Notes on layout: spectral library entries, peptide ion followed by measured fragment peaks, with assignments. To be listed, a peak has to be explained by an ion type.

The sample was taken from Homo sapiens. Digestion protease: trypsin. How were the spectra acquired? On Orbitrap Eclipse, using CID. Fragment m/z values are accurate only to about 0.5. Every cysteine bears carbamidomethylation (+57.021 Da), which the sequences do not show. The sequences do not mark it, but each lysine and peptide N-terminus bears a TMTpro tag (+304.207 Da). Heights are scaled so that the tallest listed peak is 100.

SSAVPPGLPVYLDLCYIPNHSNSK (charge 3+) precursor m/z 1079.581
538.38=4% (y2)
544.36=9% (y7^2+)
550.33=16% (b3)
621.39=6% (a4)
649.38=70% (b4)
650.36=10% (b4 M+1)
652.40=4% (y3)
739.45=9% (y4)
819.00=9% (y11^2+)
1013.61=24% (b8)
1087.59=22% (y7)
1088.58=8% (y7 M+1)
1112.56=7% (y16^2+)
1115.45=11% (b18-H2O^2+)
1197.73=6% (y18^2+)
1200.62=7% (y8)
1209.73=5% (b10)
1285.91=8% (y20-H2O^2+)
1294.86=100% (y20^2+)
1344.38=5% (y21^2+)
1363.78=5% (y9)
1523.76=5% (y10)
1600.85=5% (b13)
Estimated confidence: near certain, 99%